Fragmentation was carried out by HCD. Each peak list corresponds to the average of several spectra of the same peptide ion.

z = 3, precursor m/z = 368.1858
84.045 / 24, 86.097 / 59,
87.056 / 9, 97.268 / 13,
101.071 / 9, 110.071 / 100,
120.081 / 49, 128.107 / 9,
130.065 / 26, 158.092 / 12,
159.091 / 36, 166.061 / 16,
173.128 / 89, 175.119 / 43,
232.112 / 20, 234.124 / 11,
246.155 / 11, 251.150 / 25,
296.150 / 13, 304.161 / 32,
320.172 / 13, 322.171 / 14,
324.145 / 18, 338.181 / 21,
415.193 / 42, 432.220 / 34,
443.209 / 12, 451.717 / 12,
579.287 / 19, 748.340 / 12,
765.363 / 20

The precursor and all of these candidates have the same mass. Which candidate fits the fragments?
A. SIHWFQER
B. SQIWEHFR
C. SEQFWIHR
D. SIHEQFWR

SIHWFQER, option A. b and y ions matched in the spectrum: 7 for A, 1 for B, 1 for C and 5 for D.

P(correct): 99%
Fragment matches:
- y1, 175.119
- y2, 304.161
- y3, 432.220
- y4, 579.287
- y5, 765.363
- y6^2, 451.717
- b3, 338.181
- y1-NH3, 158.092
- y3-NH3, 415.193
- y5-NH3, 748.340
- b3-H2O, 320.172
- a2, 173.128
- int IH, 251.150
- int HW-CO, 296.150
- int HW, 324.145
- E-H2O immonium, 84.045
- L/I immonium, 86.097
- Q immonium, 101.071
- H immonium, 110.071
- F immonium, 120.081
- W immonium, 159.091